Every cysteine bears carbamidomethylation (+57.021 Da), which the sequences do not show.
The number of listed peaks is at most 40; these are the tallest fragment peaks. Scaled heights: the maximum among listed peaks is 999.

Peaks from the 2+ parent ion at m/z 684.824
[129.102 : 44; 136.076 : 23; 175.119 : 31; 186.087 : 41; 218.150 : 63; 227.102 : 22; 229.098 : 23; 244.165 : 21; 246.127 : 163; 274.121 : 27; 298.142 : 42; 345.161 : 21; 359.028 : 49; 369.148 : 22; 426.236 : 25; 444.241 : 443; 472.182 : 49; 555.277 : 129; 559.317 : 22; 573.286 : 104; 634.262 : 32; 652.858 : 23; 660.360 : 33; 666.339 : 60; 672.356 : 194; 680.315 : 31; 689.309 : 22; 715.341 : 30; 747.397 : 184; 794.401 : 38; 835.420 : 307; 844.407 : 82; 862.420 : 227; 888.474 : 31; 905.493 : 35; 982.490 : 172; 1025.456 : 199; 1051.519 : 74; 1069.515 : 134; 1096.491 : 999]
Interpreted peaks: {"218.150": "y(2) +AK", "444.241": "y(4) +PE", "573.286": "y(5) +E", "672.356": "y(6) +V", "835.420": "y(7) +Y", "982.490": "y(8) +F", "1069.515": "y(9) +S", "186.087": "b(2) +AN", "129.102": "y(1)-H2O", "426.236": "y(4)-H2O", "555.277": "y(5)-H2O", "1051.519": "y(9)-H2O", "369.148": "b(4)-H2O", "227.102": "internal-EP", "298.142": "internal-PEA", "136.076": "Y immonium"}
Top hit: ANNSFYVEPEAK [99%]
Cleavages seen: 8 of 11; Residues the ladder does not order: A1-N2, P9-E10, A11-K12

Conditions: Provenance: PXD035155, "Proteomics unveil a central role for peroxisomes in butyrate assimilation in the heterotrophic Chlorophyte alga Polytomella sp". Sample source (organism): Polytomella sp. SAG 198.80. The sample: strain: SAG 198.80; material: cells; medium: HAP medium with acetate (1 gC/L); time: exponential growth phase. The enzyme used for digestion was trypsin. Instrument: Q Exactive HF.